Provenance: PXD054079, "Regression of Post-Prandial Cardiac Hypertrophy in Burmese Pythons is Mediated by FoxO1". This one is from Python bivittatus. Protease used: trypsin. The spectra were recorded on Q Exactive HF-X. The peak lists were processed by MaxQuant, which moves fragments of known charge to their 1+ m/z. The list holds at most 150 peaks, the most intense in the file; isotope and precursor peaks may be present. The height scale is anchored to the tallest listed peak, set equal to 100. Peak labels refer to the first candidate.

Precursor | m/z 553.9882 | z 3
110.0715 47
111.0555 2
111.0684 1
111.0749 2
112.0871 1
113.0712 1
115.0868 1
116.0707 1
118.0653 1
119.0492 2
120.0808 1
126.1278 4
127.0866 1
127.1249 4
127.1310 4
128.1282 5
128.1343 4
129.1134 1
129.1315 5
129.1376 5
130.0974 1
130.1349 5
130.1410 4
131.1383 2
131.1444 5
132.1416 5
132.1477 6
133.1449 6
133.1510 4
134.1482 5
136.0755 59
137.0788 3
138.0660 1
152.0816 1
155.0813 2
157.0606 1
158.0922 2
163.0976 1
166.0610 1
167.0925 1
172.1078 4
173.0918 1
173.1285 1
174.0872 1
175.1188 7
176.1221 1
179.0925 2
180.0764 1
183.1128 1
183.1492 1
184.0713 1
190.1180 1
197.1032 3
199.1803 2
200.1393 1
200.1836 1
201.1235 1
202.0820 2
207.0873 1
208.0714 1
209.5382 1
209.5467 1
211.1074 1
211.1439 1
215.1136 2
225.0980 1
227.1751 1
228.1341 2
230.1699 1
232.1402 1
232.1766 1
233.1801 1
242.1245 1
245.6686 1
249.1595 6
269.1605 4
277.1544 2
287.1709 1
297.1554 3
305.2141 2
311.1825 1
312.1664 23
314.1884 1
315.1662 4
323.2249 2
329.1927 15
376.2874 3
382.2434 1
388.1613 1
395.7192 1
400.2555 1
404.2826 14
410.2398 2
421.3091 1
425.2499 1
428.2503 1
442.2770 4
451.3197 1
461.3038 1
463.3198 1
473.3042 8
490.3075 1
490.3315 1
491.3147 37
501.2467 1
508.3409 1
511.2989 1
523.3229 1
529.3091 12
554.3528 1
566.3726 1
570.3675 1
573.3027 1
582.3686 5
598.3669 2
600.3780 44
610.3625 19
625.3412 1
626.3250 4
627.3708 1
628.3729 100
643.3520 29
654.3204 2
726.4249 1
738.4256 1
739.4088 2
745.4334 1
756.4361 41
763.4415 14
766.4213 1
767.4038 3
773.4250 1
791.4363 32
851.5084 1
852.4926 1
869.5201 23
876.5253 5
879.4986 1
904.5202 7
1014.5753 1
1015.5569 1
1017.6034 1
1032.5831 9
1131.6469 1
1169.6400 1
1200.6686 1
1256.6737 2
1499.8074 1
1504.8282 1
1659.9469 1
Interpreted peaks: y1 +R (175.1188), y2 +G (232.1402), y3 +P (329.1927), y4 +L (442.2770), y5 +S (529.3091), y6 +N (643.3520), y7 +I (756.4361), y8 +I (869.5201), y9 +Y (1032.5831), y10 +H (1169.6400), y11 +S (1256.6737), b1 +(tmtpro)-V (404.2826), b2 +S (491.3147), b3 +H (628.3729), b4 +Y (791.4363), b5 +I (904.5202), b6 +I (1017.6034), b7 +N (1131.6469), y1-NH3 (158.0922), y2-NH3 (215.1136), y3-H2O (311.1825), y3-NH3 (312.1664), y4-NH3 (425.2499), y5-H2O (511.2989), y6-H2O (625.3412), y6-NH3 (626.3250), y7-H2O (738.4256), y7-NH3 (739.4088), y8-H2O (851.5084), y8-NH3 (852.4926), y9-H2O (1014.5753), y9-NH3 (1015.5569), b2-H2O (473.3042), b3-H2O (610.3625), b4-H2O (773.4250), b8-H2O (1200.6686), a1 (376.2874), a2 (463.3198), a3 (600.3780), a4 (763.4415), a5 (876.5253), prec (1659.9469), PG-CO internal (127.0866), PG internal (155.0813), SL-CO internal (173.1285), NS-CO internal (174.0872), SL-H2O internal (183.1128), LP-CO internal (183.1492), NS-H2O internal (184.0713), SH-CO internal (197.1032), II-CO internal (199.1803), IN-CO internal (200.1393), SL internal (201.1235), NS internal (202.0820), SH-H2O internal (207.0873), LP internal (211.1439), SH internal (225.0980), II internal (227.1751), IN internal (228.1341), YI-CO internal (249.1595), YI internal (277.1544), INS-H2O internal (297.1554), INS internal (315.1662), SHY internal (388.1613), IINS internal (428.2503), SHYI internal (501.2467), imm. H (110.0715), imm. R-NH3 (112.0871), imm. R (129.1134), imm. Y (136.0755), whole tag (305.2141), reporter ion (126.1278), reporter ion (127.1249), reporter ion (127.1310), reporter ion (128.1282), reporter ion (128.1343), reporter ion (129.1315), reporter ion (129.1376), reporter ion (130.1349), reporter ion (130.1410), reporter ion (131.1383), reporter ion (131.1444), reporter ion (132.1416), reporter ion (132.1477), reporter ion (133.1449), reporter ion (133.1510), reporter ion (134.1482), imm. H iso1 (111.0749), imm. Y iso1 (137.0788), y1 iso1 (176.1221), II-CO internal iso1 (200.1836)
Putative peptide: (tmtpro)-VSHYIINSLPGR (prob. 99%)
Elemental formula: C69[13C]7H123N19[15N]2O20
Theoretical neutral mass: 1658.9429 Da
Precursor mass error: -0.1 ppm
Bonds covered: 11 of 11
Precursor neutral mass: 1658.943 Da
Order taken from the database: none